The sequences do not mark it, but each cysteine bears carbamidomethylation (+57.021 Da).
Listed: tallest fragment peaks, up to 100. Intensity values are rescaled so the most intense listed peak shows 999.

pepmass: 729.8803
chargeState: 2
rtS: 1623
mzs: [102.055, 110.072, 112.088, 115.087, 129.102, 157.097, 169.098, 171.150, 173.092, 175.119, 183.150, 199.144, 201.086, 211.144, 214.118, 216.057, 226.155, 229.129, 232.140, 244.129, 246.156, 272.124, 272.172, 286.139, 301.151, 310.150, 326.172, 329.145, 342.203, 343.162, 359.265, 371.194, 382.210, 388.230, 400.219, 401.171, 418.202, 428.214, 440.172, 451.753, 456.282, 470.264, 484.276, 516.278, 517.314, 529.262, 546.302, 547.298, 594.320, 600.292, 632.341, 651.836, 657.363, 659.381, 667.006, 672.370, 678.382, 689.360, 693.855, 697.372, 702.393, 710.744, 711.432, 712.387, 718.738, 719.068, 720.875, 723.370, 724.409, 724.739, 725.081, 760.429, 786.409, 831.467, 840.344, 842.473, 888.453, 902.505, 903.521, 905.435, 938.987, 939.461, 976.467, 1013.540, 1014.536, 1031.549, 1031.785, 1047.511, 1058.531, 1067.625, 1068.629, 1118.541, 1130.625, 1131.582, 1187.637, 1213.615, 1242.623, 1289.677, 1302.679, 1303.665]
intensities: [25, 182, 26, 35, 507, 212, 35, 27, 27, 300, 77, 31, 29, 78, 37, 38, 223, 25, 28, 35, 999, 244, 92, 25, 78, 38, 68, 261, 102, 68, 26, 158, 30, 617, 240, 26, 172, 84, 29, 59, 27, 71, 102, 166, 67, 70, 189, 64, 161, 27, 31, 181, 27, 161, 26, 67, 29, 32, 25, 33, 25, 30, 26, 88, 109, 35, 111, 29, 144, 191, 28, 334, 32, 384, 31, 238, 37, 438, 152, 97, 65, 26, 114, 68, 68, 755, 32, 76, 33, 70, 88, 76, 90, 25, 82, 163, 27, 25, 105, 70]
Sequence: GVDGVEAATLKGDAR (confident)
Modified residues: none; Formula: C60H103N19O23; Precursor mass error: -0.9 ppm; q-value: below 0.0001; Neutral mass: 1457.746 Da
Interpreted peaks:
  175.119 y1
  246.156 y2
  418.202 y4
  546.302 y5
  659.381 y6
  760.429 y7
  831.467 y8
  902.505 y9
  451.753 y9 2+
  1031.549 y10
  516.278 y10 2+
  1130.625 y11
  1187.637 y12
  594.320 y12 2+
  651.836 y13 2+
  157.097 b2
  272.124 b3
  329.145 b4
  428.214 b5
  1213.615 b13
  229.129 y2-NH3
  1013.540 y10-H2O
  129.102 a2
  244.129 a3
  301.151 a4
  400.219 a5
  720.875 prec-H2O 2+
  201.086 internal-EA
  286.139 internal-GVE
  371.194 internal-VDGV
  102.055 imm(E)
  112.088 imm(R-NH3)
  1014.536 y10-H2O 13C
Probably co-isolated: TAHTESGSSPYPKPIDVATAR/3 at m/z 729.03, with b2 173.092, b3 310.150, y6 632.341, y8 842.473, y10 1067.625

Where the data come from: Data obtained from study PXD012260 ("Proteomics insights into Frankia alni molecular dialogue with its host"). Material from Frankia alni ACN14a was analysed. Sample details: strain: ACN14a. The protease used was trypsin. The spectra were recorded on Q Exactive.